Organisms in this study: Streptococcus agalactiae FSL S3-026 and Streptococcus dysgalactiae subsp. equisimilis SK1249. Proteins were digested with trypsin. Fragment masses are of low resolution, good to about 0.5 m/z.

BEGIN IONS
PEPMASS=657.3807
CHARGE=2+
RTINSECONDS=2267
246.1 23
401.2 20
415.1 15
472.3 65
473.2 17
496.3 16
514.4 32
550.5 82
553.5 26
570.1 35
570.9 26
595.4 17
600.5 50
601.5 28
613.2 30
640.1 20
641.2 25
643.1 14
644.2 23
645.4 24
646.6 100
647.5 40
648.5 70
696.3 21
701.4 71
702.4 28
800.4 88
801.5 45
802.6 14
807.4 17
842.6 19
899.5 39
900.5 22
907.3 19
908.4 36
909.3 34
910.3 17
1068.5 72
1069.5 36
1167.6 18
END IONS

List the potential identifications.
LTAEVVTKPEVK (strong)

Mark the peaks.
246.1: y2
401.2: y7++
415.1: b4
472.3: y4
473.2: y4 isotope
496.3: b5-H2O
514.4: b5
550.5: y10++
600.5: y5
648.5: prec-H2O++
696.3: b7-H2O
701.4: y6
702.4: y6 isotope
800.4: y7
801.5: y7 isotope
842.6: b8
899.5: y8
900.5: y8 isotope
1068.5: b10
1069.5: b10 isotope
1167.6: b11

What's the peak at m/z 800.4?
Peak at m/z 800.4, assigned y7: the last 7 residues (VTKPEVK), charge 1+.

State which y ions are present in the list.
y2, y4, y5, y6, y7, y8 and y10.

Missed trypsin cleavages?
No.